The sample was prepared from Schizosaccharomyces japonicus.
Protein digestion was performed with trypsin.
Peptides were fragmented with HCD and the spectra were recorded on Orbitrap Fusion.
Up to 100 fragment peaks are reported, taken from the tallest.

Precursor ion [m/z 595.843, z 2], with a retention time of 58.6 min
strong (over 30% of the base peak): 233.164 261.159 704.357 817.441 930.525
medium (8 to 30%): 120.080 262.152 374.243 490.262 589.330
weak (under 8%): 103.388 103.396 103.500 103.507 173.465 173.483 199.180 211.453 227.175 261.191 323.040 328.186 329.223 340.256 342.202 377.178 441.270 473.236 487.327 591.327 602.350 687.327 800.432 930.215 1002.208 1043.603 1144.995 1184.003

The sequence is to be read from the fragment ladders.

In neutral form, the 2+ precursor at m/z 595.843 has a mass of 1189.671 Da.

Beginning at water plus a proton (19.018), read the y ions from the C-terminus:
y2 262.152: +243.134 = a gap that could be D + K, or R + S
y3 377.178: +115.026 = D
y4 490.262: +113.084 = L/I
y5 589.330: +99.068 = V
y6 704.357: +115.027 = D
y7 817.441: +113.084 = L/I
y8 930.525: +113.084 = L/I
y9 1043.603: +113.078 = L/I
Last y ion to whole peptide (MH+): 147.08 = F

b series from the N-terminal end, starting value H+ (1.007):
b2 261.159: +260.152 = a gap that could be F + L/I
b3 374.243: +113.084 = L/I
b4 487.327: +113.084 = L/I
b5 602.350: +115.023 = D

Result: FLLLDVLD[gap 243.134], incomplete where a mass is shown. L is written for L/I.

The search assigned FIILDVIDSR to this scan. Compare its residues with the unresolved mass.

The gap of 243.134 is SR, calculated 243.133.
The peptide's calculated mass is 1189.671 Da.

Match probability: 0.99
Peak identities: 120.080 [F immonium]; 199.180 [int(II-CO)]; 227.175 [int(II)]; 233.164 [a2+]; 261.159 [b2+]; 262.152 [y2+]; 328.186 [int(LDV)]; 342.202 [int(ILD)]; 374.243 [b3+]; 377.178 [y3+]; 441.270 [int(ILDV)]; 473.236 [y4-NH3+]; 487.327 [b4+]; 490.262 [y4+]; 589.330 [y5+]; 602.350 [b5+]; 687.327 [y6-NH3+]; 704.357 [y6+]; 817.441 [y7+]; 930.525 [y8+]; 1043.603 [y9+]